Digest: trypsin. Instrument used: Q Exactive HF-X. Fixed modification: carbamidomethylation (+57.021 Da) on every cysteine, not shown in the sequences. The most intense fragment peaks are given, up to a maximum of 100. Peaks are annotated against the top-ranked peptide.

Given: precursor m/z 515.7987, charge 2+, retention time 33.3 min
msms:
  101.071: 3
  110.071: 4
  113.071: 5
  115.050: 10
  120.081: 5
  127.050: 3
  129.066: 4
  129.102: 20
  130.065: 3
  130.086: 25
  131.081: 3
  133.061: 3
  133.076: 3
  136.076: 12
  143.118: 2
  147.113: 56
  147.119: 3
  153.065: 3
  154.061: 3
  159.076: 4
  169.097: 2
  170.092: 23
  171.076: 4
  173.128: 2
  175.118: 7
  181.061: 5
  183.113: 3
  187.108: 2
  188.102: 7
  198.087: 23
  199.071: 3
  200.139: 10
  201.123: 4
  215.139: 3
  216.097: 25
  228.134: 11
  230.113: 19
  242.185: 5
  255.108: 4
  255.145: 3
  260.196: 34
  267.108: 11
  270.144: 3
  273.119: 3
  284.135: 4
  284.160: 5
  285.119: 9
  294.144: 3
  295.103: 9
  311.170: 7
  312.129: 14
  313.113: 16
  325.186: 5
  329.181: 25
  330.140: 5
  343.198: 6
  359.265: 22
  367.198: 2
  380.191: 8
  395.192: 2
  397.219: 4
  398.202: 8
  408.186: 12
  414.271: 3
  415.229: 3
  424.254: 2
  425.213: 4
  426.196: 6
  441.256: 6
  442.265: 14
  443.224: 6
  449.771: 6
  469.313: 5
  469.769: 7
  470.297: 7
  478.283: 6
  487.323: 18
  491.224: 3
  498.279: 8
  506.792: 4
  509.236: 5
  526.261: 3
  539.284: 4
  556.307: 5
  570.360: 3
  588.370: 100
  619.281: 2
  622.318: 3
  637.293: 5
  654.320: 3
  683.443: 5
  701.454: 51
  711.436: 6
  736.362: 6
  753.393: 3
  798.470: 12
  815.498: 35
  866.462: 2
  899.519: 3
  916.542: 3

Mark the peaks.
147.11 y1 +K, 260.20 y2 +L, 359.27 y3 +V, 487.32 y4 +Q, 588.37 y5 +T, 701.45 y6 +L, 815.50 y7 +N, 916.54 y8 +T, 115.05 b2 +GG, 216.10 b3 +T, 330.14 b4 +N, 443.22 b5 +L, 129.10 y1-H2O, 130.09 y1-NH3, 242.19 y2-H2O, 469.31 y4-H2O, 470.30 y4-NH3, 570.36 y5-H2O, 683.44 y6-H2O, 798.47 y7-NH3, 899.52 y8-NH3, 449.77 y8-H2O 2+, 478.28 y9-H2O 2+, 198.09 b3-H2O, 312.13 b4-H2O, 313.11 b4-NH3, 425.21 b5-H2O, 426.20 b5-NH3, 526.26 b6-H2O, 654.32 b7-H2O, 753.39 b8-H2O, 188.10 a3, 415.23 a5, 506.79 prec-H2O 2+, 131.08 internal GT-CO, 159.08 internal GT, 200.14 internal NL-CO, 215.14 internal LT, 228.13 internal NL, 230.11 internal TQ, 255.11 internal GTN-H2O, 273.12 internal GTN, 311.17 internal TNL-H2O, 325.19 internal LTQ-H2O, 329.18 internal TNL, 343.20 internal LTQ, 442.27 internal LTQV, 101.07 imm(Q)

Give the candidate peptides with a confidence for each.
GGTNLTQVLK (confidence 0.99)

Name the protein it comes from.
Integration host factor (mihF, P71658, Mycobacterium tuberculosis), residues 35 to 44.